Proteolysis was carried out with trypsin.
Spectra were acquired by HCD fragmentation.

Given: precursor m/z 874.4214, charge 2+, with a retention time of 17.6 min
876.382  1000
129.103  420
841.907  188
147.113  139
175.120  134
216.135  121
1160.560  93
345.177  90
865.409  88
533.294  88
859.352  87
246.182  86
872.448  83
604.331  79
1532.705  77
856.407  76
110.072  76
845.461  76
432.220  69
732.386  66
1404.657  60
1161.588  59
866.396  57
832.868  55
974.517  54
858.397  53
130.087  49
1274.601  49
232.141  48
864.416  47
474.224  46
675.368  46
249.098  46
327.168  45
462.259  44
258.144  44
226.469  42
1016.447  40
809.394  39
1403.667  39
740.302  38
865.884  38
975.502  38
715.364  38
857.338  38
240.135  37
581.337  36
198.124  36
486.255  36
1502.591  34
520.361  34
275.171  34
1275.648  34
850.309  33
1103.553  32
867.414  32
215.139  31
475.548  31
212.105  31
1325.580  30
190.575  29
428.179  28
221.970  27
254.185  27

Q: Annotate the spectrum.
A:
- y(1), 147.11
- y(2), 246.18
- y(4), 462.26
- y(5), 533.29
- y(6), 604.33
- y(7), 732.39
- y(8), 845.46
- y(9), 974.52
- y(10), 1103.55
- y(11), 1160.56
- y(12), 1274.60
- y(13), 1403.67
- y(14), 1532.71
- b(2), 216.14
- b(3), 345.18
- b(4), 474.22
- b(9), 1016.45
- y(1)-H2O, 129.10
- y(1)-NH3, 130.09
- y(7)-NH3, 715.36
- b(2)-H2O, 198.12
- b(3)-H2O, 327.17
- parent-H2O++, 865.41

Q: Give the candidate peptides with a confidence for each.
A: SKEENGEELQAASEVK
Certainty: very strong

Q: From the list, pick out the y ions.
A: y1, y2, y4, y5, y6, y7, y8, y9, y10, y11, y12, y13 and y14.

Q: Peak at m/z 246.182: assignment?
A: The peak at m/z 246.182 comes from y(2), that is, the last 2 residues (VK), charge 1+.